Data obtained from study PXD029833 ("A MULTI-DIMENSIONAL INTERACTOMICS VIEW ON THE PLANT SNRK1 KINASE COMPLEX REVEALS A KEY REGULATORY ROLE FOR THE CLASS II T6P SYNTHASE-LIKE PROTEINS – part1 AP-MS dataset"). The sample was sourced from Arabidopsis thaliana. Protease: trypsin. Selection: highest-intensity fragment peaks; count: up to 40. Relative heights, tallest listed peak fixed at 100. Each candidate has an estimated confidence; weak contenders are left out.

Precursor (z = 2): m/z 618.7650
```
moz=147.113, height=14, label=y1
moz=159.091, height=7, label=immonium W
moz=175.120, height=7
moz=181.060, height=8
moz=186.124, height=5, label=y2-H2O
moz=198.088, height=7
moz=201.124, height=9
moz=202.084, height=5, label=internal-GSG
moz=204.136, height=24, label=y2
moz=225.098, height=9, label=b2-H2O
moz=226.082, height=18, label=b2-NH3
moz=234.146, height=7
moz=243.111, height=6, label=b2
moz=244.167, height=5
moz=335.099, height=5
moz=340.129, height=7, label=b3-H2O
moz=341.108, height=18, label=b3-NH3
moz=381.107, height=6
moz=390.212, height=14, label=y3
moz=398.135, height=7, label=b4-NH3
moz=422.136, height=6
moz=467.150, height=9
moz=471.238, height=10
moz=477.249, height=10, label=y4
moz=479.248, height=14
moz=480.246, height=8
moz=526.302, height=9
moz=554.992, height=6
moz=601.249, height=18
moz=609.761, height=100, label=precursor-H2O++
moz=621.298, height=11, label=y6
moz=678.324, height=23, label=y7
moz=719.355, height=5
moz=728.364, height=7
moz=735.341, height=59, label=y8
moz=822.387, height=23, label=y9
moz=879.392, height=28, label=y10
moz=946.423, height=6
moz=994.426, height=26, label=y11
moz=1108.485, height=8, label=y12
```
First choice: QNDGSGGGSSWGK
ID confidence: very strong, 99%
Other contenders: none found
Monoisotopic mass: 1235.5167 Da
Precursor error: -1.0 ppm
Matched intensity: 73%
Neutral mass: 1235.515 Da
Stretches of unproven order: G8-S9